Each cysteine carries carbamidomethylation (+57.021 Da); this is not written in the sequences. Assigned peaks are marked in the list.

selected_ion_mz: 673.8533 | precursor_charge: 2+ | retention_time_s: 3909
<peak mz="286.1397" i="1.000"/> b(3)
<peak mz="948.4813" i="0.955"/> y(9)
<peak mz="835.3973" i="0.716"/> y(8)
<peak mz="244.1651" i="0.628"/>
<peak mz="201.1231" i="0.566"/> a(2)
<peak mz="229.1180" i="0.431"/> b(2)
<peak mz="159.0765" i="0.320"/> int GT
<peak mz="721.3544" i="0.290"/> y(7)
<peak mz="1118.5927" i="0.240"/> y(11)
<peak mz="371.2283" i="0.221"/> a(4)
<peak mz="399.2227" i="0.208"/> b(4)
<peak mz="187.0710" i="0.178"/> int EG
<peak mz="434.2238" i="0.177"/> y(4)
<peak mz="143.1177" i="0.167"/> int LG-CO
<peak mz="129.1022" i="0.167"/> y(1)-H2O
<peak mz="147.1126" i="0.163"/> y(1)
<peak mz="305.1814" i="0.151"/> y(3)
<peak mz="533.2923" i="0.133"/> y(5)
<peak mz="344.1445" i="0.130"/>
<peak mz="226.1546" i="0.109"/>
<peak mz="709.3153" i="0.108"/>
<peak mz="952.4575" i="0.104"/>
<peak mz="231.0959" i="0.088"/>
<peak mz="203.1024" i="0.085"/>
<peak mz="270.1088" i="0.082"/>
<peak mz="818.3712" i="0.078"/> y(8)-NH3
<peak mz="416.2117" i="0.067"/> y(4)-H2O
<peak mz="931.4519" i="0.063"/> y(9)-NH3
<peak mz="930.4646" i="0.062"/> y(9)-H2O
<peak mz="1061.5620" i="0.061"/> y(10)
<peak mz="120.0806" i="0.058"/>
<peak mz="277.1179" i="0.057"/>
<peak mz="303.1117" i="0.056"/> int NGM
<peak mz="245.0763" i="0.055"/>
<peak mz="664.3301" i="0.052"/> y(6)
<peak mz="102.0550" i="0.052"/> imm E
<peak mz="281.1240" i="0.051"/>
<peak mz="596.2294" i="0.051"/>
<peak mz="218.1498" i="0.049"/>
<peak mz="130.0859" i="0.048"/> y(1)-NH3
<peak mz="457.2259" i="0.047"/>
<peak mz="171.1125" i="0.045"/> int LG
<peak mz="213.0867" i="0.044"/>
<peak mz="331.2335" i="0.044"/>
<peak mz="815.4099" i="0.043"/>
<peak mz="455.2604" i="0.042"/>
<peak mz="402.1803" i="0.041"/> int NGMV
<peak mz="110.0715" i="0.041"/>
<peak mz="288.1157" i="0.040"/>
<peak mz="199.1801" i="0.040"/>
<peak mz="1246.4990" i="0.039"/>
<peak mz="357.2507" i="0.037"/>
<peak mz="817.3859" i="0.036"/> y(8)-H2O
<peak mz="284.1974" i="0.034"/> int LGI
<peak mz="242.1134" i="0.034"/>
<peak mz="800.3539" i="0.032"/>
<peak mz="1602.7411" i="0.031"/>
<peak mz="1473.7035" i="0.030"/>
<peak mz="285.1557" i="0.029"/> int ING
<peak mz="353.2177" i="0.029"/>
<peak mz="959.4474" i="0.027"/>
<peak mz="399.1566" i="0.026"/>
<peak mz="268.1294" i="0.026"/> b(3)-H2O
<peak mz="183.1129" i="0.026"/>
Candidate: DLGIINGMVEGTK
Est. probability: 0.99
Close rivals: none
Chemical formula: C57H99N15O20S
Precursor mass error: +0.7 ppm
Matched intensity: 75%
Backbone bonds with an ion: 10 of 12
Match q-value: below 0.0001
Protein: Maintenance of telomere capping protein 1 (SMACR_00555, A0A8S9A306)
Protein positions: 365-377
Neutral mass: 1345.692 Da
Order taken from the database: D1-L2, G11-T12

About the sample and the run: Sampled organism(s): Sordaria macrospora. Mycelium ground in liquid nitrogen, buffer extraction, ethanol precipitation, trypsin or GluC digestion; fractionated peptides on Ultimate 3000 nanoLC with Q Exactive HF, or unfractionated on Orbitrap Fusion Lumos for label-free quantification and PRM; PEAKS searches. Sample conditions: strain: R19027 (wild type); genotype: wild type; genome: PRJNA391581; material: mycelium; time: 7 days; medium: BMM liquid medium; method: trypsin digestion, pH 8. Enzymatic digestion was performed using trypsin.